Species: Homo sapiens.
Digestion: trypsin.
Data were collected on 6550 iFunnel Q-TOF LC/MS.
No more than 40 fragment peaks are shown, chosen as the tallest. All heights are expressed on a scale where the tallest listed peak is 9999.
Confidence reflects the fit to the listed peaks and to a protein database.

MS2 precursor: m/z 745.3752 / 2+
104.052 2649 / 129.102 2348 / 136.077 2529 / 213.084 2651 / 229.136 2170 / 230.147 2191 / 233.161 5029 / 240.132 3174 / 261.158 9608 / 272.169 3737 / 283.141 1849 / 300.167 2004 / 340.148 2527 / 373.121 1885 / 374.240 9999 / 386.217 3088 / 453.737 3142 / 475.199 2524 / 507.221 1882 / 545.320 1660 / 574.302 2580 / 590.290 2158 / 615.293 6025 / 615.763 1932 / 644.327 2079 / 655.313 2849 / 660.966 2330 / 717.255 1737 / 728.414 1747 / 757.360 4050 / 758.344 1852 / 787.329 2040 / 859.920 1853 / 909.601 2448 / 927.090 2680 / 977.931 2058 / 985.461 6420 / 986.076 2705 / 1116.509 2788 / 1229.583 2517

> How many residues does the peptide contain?
A total of 12 residues.

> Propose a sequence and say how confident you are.
1. IFLMDLNEQNPR [99%]

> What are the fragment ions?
{"y_2": 272.169, "y_3": 386.217, "y_6": 757.360, "y_8": 985.461, "y_9": 1116.509, "y_10": 1229.583, "y_10++": 615.293, "b_2": 261.158, "b_3": 374.240, "a_2": 233.161, "internal FLMD": 507.221, "M immonium": 104.052}